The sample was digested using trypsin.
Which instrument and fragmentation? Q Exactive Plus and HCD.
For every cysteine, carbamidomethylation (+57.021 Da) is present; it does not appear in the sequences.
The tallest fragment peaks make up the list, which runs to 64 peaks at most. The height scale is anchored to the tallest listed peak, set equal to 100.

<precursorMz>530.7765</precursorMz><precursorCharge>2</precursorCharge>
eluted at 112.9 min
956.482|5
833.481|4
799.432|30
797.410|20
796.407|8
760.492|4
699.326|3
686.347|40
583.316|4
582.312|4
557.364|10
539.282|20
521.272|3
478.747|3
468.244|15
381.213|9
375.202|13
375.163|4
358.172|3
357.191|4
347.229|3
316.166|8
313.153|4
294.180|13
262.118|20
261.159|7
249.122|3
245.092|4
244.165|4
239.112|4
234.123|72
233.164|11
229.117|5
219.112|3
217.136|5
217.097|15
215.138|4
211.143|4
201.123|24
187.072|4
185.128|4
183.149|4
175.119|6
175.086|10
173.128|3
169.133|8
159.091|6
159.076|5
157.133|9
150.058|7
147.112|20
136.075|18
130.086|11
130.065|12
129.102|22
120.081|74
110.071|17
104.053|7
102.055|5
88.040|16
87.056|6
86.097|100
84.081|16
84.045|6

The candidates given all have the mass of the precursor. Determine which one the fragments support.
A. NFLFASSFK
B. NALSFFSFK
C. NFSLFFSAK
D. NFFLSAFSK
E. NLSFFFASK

Answer A: NFLFASSFK. b and y ions matched: 9 for A, 3 for B, 3 for C, 5 for D and 1 for E.

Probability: 99%
Interpreted peaks: {"86.097": "immonium L/I", "120.081": "immonium F", "234.123": "a_2", "686.347": "y_6", "799.432": "y_7", "129.102": "y_1-H2O", "147.112": "y_1", "539.282": "y_5", "262.118": "b_2", "84.081": "immonium K-NH3", "468.244": "y_4", "375.202": "b_3", "294.180": "y_2", "233.164": "internal-FL-CO", "130.086": "y_1-NH3", "381.213": "y_3", "261.159": "internal-FL", "87.056": "a_1", "159.076": "internal-AS", "245.092": "b_2-NH3", "357.191": "b_3-H2O", "358.172": "b_3-NH3", "219.112": "internal-FA", "521.272": "y_5-H2O"}